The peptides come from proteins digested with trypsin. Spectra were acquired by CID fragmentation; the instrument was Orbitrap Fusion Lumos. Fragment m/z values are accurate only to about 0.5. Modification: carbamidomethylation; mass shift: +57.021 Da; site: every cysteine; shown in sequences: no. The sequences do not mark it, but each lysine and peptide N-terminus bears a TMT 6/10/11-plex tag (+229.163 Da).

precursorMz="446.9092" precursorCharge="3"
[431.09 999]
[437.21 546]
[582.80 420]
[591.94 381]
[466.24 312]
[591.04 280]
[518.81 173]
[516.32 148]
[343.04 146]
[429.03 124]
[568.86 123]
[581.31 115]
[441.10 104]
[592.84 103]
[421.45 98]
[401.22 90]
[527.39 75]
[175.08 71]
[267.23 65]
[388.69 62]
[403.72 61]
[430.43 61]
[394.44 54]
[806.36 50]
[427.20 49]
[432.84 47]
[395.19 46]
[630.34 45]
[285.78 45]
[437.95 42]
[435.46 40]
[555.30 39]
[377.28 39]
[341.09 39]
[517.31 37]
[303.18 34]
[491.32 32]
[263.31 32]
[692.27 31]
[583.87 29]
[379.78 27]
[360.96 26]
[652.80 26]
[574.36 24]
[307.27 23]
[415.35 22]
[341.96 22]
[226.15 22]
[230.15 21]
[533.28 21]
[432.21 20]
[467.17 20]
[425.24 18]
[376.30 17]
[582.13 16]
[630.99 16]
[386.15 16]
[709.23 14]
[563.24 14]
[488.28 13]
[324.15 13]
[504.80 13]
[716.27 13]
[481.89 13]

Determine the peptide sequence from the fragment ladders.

Since the precursor at m/z 446.9092 has charge 3+, its neutral mass is 1337.706 Da.

y ladder, starting at 19.018 for water plus a proton, read from the C-terminus:
y1 175.08: +156.06 = R
y2 303.18: +128.10 = Q
y3 466.24: +163.06 = Y
y4 581.31: +115.07 = D
y6 806.36: +225.05 = perhaps P + Q (order unknown)
The last y ion falls 532.35 short of MH+, which corresponds to perhaps F + R, or M(+15.99) + R, after taking off the terminal +229.16 (order unknown)

Take a proton (1.007) as the start and read the b series from the N-terminus:
b1 377.28: +376.27 = F with the terminal +229.16
b2 533.28: +156.00 = R
b3 630.34: +97.06 = P

From b 630.34, y 581.31 and the neutral mass: 128.07 = Q

Matched to FRPQDYQR, 1337.704 Da calc.

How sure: secure, 99%
Peak assignments: 175.08 (y1) | 303.18 (y2) | 466.24 (y3) | 581.31 (y4) | 806.36 (y6) | 403.72 (y6++) | 377.28 (b1) | 533.28 (b2) | 630.34 (b3) | 379.78 (b4++) | 437.21 (b5++) | 518.81 (b6++) | 582.80 (b7++) | 516.32 (b2-NH3) | 441.10 (precursor-H2O+++) | 467.17 (y3 M+1) | 517.31 (b2-NH3 M+1) | 582.13 (y4 M+1)